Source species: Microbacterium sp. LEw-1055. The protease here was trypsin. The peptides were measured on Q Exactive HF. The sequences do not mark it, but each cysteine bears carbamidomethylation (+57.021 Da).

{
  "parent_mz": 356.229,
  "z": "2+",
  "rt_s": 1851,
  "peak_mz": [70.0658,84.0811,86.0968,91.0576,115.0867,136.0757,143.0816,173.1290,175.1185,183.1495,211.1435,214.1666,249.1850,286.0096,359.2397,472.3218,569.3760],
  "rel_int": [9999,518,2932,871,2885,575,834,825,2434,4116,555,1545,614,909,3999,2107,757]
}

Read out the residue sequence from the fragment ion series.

The precursor is at m/z 356.229, its charge is 2+, and its neutral mass is 710.443 Da.

y series, reading in from the C-terminus, initial value water plus a proton (19.018):
y1 175.1185: +156.1007 = R
y3 359.2397: +184.1212 = maybe A + L/I; order not shown
y4 472.3218: +113.0821 = L/I
y5 569.3760: +97.0542 = P
The whole peptide (MH+) lies 142.07 above the last y ion, matching tentatively A + A

These steps get as far as [142.07 Da]PL[184.1212 Da]R, leaving the gaps open. L is written for L/I.

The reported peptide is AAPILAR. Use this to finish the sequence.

The gap of 142.07 is AA, calculated 142.074.
The gap of 184.1212 is LA, calculated 184.121.
Its calculated mass is 710.444 Da, and the precursor gives 710.443.

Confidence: 0.95
Fragment annotation: imm(P) at 70.0658, imm(L/I) at 86.0968, a2 at 115.0867, b2 at 143.0816, y1 at 175.1185, int PI-CO at 183.1495, int PI at 211.1435, y3 at 359.2397, y4 at 472.3218, y5 at 569.3760